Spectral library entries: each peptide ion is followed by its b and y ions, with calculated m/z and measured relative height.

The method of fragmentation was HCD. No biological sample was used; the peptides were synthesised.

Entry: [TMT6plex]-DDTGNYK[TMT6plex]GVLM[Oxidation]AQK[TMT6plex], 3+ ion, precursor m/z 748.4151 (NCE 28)
345.1971  36.0 b1
361.7071  3.0 y4++
376.2757  49.0 y1
418.2491  5.0 y5++
460.2241  96.0 b2
504.3343  30.0 y2
561.2718  9.0 b3
575.3714  40.0 y3
626.8323  72.0 b7++
655.3431  34.0 b8++
674.9230  13.0 y8++
704.8773  100.0 b9++
722.4068  28.0 y4
732.3362  9.0 b5
756.4547  6.0 y9++
761.4193  71.0 b10++
834.9370  14.0 b11++
841.9868  7.0 y11++
870.4556  8.0 b12++
892.5107  27.0 y12++
895.3995  4.0 b6
934.4849  9.0 b13++
950.0242  8.0 y13++
991.5807  9.0 y7

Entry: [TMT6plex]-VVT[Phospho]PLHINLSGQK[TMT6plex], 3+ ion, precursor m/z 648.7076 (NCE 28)
329.2386  2.0 b1
376.2757  5.0 y1
428.3070  2.0 b2
478.7620  30.0 b6++
494.8031  1.0 y7++
504.3343  3.0 y2
535.3041  9.0 b7++
561.3558  12.0 y3
563.3325  13.0 y8++
592.3255  18.0 b8++
648.3878  100.0 y4
668.4009  19.0 y10++
692.3835  3.0 b10++
761.4719  7.0 y5
784.9236  1.0 b12++
819.4579  6.0 b5
875.5148  15.0 y6
956.5168  1.0 b6
988.5989  7.0 y7

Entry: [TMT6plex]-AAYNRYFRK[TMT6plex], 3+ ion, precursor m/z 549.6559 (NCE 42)
301.2073  23.0 b1
372.2444  28.0 b2
376.2757  100.0 y1
403.2296  10.0 b5++
421.7579  5.0 y4++
499.8085  4.0 y5++
535.3077  20.0 b3
558.2954  5.0 b7++
636.3459  18.0 b8++
649.3507  13.0 b4
673.8802  6.0 y8++
842.5086  9.0 y4

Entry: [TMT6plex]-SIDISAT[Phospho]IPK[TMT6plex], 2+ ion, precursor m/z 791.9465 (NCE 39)
317.2022  26.0 b1
376.2757  21.0 y1
430.2863  13.0 b2
473.3285  100.0 y2
545.3132  66.0 b3
586.4125  7.0 y3
658.3973  15.0 b4
745.4293  13.0 b5
816.4664  6.0 b6

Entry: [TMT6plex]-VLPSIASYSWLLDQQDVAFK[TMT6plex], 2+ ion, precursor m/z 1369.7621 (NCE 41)
329.2386  100.0 b1
376.2757  36.0 y1
442.3227  57.0 b2
523.3442  23.0 y2
594.3813  21.0 y3
626.4075  15.0 b4
693.4497  15.0 y4
739.4915  9.0 b5
808.4766  6.0 y5
810.5287  11.0 b6
897.5607  8.0 b7
936.5352  3.0 y6
1064.5938  4.0 y7
1147.6560  5.0 b9
1179.6207  2.0 y8

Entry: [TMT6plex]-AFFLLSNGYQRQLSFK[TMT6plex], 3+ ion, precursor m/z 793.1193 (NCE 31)
301.2073  100.0 b1
376.2757  91.2 y1
426.2631  8.8 y5++
448.2757  55.9 b2
504.3136  5.9 y6++
523.3442  30.9 y2
568.3429  14.7 y7++
595.3442  52.9 b3
610.3762  72.1 y3
649.8746  7.4 y8++
678.3853  16.2 y9++
708.4282  67.6 b4
723.4603  33.8 y4
735.4067  22.1 y10++
763.9195  42.7 b11++
778.9228  38.2 y11++
821.5123  54.4 b5
827.9488  14.7 b12++
835.4648  55.9 y12++
851.5188  39.7 y5
884.4908  11.8 b13++
892.0068  48.5 y13++
908.5443  19.1 b6
928.0068  13.2 b14++
965.5410  58.8 y14++
1001.5410  13.2 b15++
1022.5872  16.2 b7
1039.0752  83.8 y15++
1079.6086  25.0 b8
1242.6720  19.1 b9
1370.7306  7.4 b10
1556.8383  7.4 y11

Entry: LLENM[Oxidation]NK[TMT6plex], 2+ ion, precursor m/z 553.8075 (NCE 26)
227.1754  82.0 b2
356.2180  27.0 b3
376.2021  71.0 y4++
376.2757  44.0 y1
440.7234  66.0 y5++
470.2609  10.0 b4
490.3187  100.0 y2
497.2655  42.0 y6++
637.3541  48.0 y3
751.3970  72.0 y4
880.4396  58.0 y5

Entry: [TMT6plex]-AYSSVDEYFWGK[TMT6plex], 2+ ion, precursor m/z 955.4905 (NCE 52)
301.2073  100.0 b1
376.2757  9.0 y1
433.2972  17.0 y2
464.2707  37.0 b2
551.3027  26.0 b3
619.3765  4.0 y3
638.3347  19.0 b4
737.4031  4.0 b5
852.4301  26.0 b6
981.4727  3.0 b7

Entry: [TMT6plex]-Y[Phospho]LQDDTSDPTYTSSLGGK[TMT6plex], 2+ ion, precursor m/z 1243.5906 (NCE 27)
376.2757  9.0 y1
433.2972  7.0 y2
473.1999  12.0 b1
490.3187  25.0 y3
586.2839  8.0 b2
603.4027  7.0 y4
690.4348  8.0 y5
714.3425  6.0 b3
777.4668  12.0 y6
829.3694  25.0 b4
878.5145  12.0 y7
944.3964  28.0 b5
1041.5778  5.0 y8
1045.4441  4.0 b6
1239.6782  99.0 y10
1247.5031  100.0 b8
1354.7052  5.0 y11
1542.7849  11.0 y13
1657.8118  8.0 y14

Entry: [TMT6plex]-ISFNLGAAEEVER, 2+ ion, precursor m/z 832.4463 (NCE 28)
175.1190  71.0 y1
343.2543  100.0 b1
403.2299  39.0 y3
430.2863  37.0 b2
532.2725  43.0 y4
577.3547  26.0 b3
691.3976  39.0 b4
732.3522  14.0 y6
804.4817  43.0 b5
860.4108  58.0 y8
861.5032  16.0 b6
932.5403  23.0 b7
973.4949  24.0 y9
1003.5774  18.0 b8
1087.5378  29.0 y10
1132.6200  28.0 b9
1234.6062  21.0 y11
1261.6626  38.0 b10
1321.6383  95.0 y12
1360.7310  10.0 b11
1489.7736  23.0 b12

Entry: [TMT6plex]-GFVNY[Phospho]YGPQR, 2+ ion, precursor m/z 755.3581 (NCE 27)
175.1190  100.0 y1
287.1917  34.0 b1
303.1775  15.0 y2
400.2303  44.0 y3
434.2601  41.0 b2
457.2518  25.0 y4
533.3285  50.0 b3
647.3714  19.0 b4
890.4011  38.0 b5
977.3877  33.0 y7
1053.4644  61.0 b6
1076.4561  27.0 y8
1110.4858  56.0 b7
1335.5972  62.0 b9

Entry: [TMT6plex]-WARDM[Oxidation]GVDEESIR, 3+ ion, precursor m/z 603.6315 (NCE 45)
175.1190  100.0 y1
288.2030  11.0 y2
322.1975  14.0 b3++
375.2350  31.0 y3
379.7110  16.0 b4++
416.2495  25.0 b1
487.2866  22.0 b2
504.2776  20.0 y4
588.7871  6.0 b8++
633.3203  40.0 y5
643.3878  2.0 b3
697.3224  4.0 y12++
748.3472  28.0 y6
847.4156  6.0 y7
904.4371  18.0 y8
905.4501  9.0 b5

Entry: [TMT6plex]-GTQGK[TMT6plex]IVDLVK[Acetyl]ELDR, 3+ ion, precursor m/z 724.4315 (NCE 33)
175.1190  55.0 y1
287.1917  4.0 b1
388.2393  5.0 b2
403.2299  14.0 y3
465.7923  15.0 b5++
516.2979  4.0 b3
522.3343  21.0 b6++
532.2725  4.0 y4
571.8685  17.0 b7++
629.3820  100.0 b8++
685.9240  15.0 b9++
702.3781  7.0 y5
735.4583  26.0 b10++
801.4465  4.0 y6
820.5110  11.0 b11++
828.4983  7.0 y12++
885.0323  14.0 b12++
914.5306  36.0 y7
999.0878  32.0 b14++
1029.5575  9.0 y8
1128.6259  6.0 y9

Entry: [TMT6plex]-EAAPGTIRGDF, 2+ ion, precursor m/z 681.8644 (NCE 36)
166.0863  17.0 y1
281.1132  4.0 y2
359.2128  52.0 b1
430.2499  61.0 b2
501.2870  100.0 b3
513.3007  29.0 b8++
541.8114  6.0 b9++
598.3398  4.0 b4
599.3249  80.0 b10++
607.3198  6.0 y5
655.3613  28.0 b5
756.4089  63.0 b6
765.3890  5.0 y7
862.4418  70.0 y8
869.4930  19.0 b7
933.4789  29.0 y9
1004.5160  67.0 y10